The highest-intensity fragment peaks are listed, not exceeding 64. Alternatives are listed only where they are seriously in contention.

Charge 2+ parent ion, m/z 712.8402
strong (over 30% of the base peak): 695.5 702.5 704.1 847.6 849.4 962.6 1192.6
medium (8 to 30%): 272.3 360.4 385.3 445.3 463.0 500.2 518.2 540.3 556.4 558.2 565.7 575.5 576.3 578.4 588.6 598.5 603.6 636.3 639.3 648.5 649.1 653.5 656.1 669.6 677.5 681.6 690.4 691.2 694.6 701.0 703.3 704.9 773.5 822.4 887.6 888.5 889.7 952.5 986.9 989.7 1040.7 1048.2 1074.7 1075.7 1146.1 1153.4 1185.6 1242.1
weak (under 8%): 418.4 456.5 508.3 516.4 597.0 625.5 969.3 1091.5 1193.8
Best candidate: TMDDIFNDIVNK
Confidence: 0.99
Modifications: none; Formula: C61H97N15O22S; Share of listed intensity explained: 33%; Cleavages seen: 6 of 11; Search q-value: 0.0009; Protein's organism: Saccharomyces cerevisiae; Observed mass: 1423.666 Da; Order not fixed by the main ion series: T1-M2, N7-D8, V10-K12
Annotated peaks: {"y3": 360.4, "y6": 702.5, "y7": 849.4, "y8": 962.6, "y10": 1192.6, "y10^2": 597.0, "b5": 576.3, "b8": 952.5, "b5-18": 558.2, "parent-18^2": 704.1, "y10+i": 1193.8}

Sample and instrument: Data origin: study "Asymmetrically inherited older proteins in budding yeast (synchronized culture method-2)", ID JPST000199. Organism of origin: Saccharomyces cerevisiae. Sample details: run type: fraction series; material: daughter cells; time: one synchronized cell cycle from virgin G1 cells; fraction: 1. The digesting enzyme was trypsin. Instrument: LTQ Orbitrap. MS2 resolution: low (0.5 m/z tolerance).